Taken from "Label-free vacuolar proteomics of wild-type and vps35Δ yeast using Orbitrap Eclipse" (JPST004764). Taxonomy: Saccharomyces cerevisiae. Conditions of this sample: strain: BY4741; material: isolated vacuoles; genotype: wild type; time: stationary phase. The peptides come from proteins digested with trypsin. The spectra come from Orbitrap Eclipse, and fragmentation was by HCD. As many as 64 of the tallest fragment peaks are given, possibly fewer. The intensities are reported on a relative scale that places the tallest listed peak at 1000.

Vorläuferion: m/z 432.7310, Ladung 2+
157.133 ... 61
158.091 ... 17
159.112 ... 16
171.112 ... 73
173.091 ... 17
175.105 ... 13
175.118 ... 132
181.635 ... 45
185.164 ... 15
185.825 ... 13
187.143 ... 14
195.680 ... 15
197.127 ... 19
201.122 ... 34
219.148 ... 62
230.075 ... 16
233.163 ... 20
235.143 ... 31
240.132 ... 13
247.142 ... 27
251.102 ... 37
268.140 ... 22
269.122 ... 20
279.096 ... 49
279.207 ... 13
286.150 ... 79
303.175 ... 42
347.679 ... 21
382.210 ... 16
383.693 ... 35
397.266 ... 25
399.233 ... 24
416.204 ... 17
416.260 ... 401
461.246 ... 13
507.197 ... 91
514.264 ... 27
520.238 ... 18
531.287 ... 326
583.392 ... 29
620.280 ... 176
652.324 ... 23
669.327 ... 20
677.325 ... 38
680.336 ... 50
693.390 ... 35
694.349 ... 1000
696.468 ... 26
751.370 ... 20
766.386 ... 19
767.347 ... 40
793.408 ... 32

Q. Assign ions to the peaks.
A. y1-NH3 158.091, b2 171.112, y1 175.118, YD-CO internal 251.102, YD internal 279.096, y2-NH3 286.150, y2 303.175, y5 2+ 347.679, y3-NH3 399.233, y3 416.260, y4-NH3 514.264, YDIQ internal 520.238, y4 531.287, y5-NH3 677.325, y5 694.349, y6 793.408

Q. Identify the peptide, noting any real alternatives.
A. AVYDIQR
Conf.: confident